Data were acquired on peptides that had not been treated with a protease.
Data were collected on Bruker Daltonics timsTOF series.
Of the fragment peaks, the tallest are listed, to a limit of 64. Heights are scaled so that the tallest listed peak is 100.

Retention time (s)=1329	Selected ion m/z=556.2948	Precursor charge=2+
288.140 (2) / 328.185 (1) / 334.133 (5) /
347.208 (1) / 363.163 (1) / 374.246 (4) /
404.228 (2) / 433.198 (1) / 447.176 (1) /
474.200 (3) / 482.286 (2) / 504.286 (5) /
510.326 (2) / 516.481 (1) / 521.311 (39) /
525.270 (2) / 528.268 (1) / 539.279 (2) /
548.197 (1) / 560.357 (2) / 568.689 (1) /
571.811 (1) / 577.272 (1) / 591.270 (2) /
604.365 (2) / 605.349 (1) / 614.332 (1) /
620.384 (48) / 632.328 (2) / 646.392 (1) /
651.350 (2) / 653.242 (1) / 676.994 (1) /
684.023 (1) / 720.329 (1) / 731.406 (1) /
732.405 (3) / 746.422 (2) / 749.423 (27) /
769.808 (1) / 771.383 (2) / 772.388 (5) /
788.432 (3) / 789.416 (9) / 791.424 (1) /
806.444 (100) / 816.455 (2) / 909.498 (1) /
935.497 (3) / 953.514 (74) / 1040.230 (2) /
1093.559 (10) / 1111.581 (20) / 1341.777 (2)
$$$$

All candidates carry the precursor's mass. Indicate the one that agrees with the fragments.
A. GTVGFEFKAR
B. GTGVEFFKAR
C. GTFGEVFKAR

(C)
b and y ions matched to peaks: 4 for A, 4 for B and 8 for C.

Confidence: secure
Assigned peaks: y3 (374.246) | y4 (521.311) | y5 (620.384) | y6 (749.423) | y7 (806.444) | y8 (953.514) | b4 (363.163) | b6 (591.270) | y4-NH3 (504.286) | y6-H2O (731.406) | y6-NH3 (732.405) | y7-H2O (788.432) | y7-NH3 (789.416) | y8-H2O (935.497) | b5-H2O (474.200) | b7-H2O (720.329) | prec (1111.581) | int. FGE (334.133) | int. FKA (347.208) | int. FGEV (433.198)